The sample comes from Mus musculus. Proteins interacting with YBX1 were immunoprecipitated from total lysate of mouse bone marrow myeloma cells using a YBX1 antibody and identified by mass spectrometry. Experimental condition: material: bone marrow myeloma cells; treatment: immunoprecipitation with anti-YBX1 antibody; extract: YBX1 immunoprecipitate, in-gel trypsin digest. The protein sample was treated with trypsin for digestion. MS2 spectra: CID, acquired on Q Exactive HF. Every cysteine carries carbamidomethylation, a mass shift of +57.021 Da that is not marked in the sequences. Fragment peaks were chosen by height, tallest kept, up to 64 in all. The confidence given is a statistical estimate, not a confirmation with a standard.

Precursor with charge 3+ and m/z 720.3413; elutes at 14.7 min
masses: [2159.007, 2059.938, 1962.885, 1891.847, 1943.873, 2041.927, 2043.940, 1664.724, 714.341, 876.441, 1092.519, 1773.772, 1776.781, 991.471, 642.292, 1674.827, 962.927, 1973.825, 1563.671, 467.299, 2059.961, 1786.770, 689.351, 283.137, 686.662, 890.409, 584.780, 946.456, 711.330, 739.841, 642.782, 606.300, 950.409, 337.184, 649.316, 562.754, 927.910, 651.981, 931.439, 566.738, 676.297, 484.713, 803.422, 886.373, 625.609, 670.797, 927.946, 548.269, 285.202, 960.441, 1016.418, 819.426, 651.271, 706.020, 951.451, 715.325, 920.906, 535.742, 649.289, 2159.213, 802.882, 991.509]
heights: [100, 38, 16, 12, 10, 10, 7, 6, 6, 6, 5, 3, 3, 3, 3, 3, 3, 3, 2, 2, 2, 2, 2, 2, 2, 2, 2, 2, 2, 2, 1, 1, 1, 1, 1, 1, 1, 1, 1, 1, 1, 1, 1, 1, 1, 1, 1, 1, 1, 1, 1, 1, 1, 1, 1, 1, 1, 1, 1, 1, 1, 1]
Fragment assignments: y6 (548.27); y7 (649.32); y9 (819.43); y10 (876.44); y11 (991.47); y12 (1092.52); y16 (1563.67); y17 (1664.72); y19 (1891.85); y20 (1962.89); y21 (2059.94); b11++ (584.78); b12++ (642.29); b13++ (670.80); y21-H2O (2041.93); b14-H2O++ (711.33); b20-NH3++ (962.93); p-H2O+++ (714.34); p (2159.01)
Proposed peptide: VPANLTSSCHTN[Deamidated]GVATAGDSAK
Chance of being right: 99%
PTMs: deamidation on N12; Elemental formula: C87H143N27O35S; Theoretical neutral mass: 2157.9961 Da; Mass error: +2.8 ppm; Backbone bonds with an ion: 11 of 21; Source protein: Inactive tyrosine-protein kinase PRAG1 (Prag1, Q571I4); Position in protein: 565-586; Organism: Mus musculus; Measured neutral mass: 2158.002 Da; Order not fixed by the main ion series: N4-L5, S7-H10, V14-A15, A17-K22